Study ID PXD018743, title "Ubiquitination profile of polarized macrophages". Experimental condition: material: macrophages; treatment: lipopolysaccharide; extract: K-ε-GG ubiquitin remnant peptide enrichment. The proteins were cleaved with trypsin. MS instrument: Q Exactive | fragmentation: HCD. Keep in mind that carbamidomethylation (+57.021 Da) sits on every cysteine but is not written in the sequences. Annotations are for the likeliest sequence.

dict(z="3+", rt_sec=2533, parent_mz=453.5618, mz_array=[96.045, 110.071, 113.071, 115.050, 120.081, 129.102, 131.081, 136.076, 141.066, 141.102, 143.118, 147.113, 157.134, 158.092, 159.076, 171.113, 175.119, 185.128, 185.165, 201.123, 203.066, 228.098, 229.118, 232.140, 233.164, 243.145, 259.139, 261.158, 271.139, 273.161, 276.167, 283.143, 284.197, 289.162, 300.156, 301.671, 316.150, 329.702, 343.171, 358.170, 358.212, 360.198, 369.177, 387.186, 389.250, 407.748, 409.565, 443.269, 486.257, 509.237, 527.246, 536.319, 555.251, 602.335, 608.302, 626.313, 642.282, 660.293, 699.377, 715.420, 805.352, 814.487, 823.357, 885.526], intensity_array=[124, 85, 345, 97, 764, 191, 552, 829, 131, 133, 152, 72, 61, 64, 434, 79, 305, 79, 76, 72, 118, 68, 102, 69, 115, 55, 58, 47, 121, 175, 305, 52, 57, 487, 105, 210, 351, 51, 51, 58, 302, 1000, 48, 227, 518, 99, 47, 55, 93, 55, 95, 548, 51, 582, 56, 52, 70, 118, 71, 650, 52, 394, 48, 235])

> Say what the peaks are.
- 175.12: y1
- 276.17: y2
- 389.25: y3
- 536.32: y4
- 699.38: y5
- 358.17: b2
- 660.29: b6
- 823.36: b7
- 158.09: y1-NH3
- 259.14: y2-NH3
- 555.25: b5-H2O
- 642.28: b6-H2O
- 805.35: b7-H2O
- 120.08: Imm-F
- 136.08: Imm-Y

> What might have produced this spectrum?
DK[+114.0429]TGGSYFITR (prob. 0.99)

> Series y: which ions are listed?
y1, y2, y3, y4 and y5.